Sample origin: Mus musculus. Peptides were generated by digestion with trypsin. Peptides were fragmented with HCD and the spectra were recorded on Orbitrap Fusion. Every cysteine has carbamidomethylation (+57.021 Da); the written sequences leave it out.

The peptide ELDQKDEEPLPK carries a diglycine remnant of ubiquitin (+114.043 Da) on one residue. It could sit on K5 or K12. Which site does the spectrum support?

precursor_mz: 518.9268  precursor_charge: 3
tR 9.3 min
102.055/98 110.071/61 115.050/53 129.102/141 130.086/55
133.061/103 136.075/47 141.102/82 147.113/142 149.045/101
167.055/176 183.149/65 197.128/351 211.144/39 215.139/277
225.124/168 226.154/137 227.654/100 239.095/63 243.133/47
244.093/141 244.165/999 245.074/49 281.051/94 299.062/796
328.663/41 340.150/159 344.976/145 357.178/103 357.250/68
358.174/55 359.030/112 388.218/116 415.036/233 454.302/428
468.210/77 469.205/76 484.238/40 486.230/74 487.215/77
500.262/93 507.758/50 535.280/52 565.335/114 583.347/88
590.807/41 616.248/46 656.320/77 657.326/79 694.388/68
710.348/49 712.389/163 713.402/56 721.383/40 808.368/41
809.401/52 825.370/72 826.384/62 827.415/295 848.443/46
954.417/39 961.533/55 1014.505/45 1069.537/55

Modification at K5 explains y2 at 244.165, y4 at 454.302 and y7 at 827.415; modification at K12 does not. It sits on K5: ELDQK(gg)DEEPLPK.

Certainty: near certain
Assigned peaks: 244.17 = y2, 454.30 = y4, 827.42 = y7, 215.14 = a2, 225.12 = b2-H2O, 712.39 = y6, 340.15 = b3-H2O, 147.11 = y1, 244.09 = int DQ, 129.10 = y1-H2O, 226.15 = y2-H2O, 565.34 = y5-H2O, 357.18 = int LDQ, 227.65 = y4++, 102.06 = a1, 583.35 = y5, 468.21 = b4-H2O, 487.22 = int K(gg)DE, 469.21 = int K(gg)DE-H2O, 486.23 = int DQK(gg), 825.37 = b6-H2O, 357.25 = y3, 183.15 = int PL-CO, 130.09 = y1-NH3, 358.17 = int K(gg)D, 809.40 = y7-H2O, 535.28 = y8++, 710.35 = b5-H2O, 243.13 = b2, 211.14 = int PL, 954.42 = b7-H2O